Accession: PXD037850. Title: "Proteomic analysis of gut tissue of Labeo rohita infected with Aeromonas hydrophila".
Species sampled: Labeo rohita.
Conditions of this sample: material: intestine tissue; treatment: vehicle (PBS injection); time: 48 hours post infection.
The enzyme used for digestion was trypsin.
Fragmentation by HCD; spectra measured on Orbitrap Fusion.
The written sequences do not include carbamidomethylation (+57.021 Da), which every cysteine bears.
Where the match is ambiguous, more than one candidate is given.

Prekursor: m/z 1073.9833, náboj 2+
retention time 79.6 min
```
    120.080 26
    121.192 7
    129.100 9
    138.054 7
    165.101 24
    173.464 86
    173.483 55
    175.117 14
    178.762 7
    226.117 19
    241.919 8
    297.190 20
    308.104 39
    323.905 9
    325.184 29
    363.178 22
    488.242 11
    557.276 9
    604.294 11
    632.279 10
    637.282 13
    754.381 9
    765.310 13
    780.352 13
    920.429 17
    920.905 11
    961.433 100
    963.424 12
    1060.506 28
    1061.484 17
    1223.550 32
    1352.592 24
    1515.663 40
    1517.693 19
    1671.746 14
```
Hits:
- FCPAGVYEYVPVETGDGMR | 99%
PTMs: only the fixed ones
Cleavages seen: 10 of 18
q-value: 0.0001
Protein match: Electron transfer flavoprotein-ubiquinone oxidoreductase (ROHU_029510, A0A498LWE7)
Residues: 517-535
Order taken from the database: F1-C2, P3-A4, G5-V6, P11-V12, E13-D16, G17-M18
Peak assignments: y1 = 175.117 | y3 = 363.178 | y7 = 765.310 | y9 = 961.433 | y10 = 1060.506 | y11 = 1223.550 | y12 = 1352.592 | y13 = 1515.663 | y15 = 1671.746 | y17^2 = 920.429 | b2 = 308.104 | b6 = 632.279 | PAG internal = 226.117 | PAGV internal = 325.184 | PAGVY internal = 488.242 | imm F = 120.080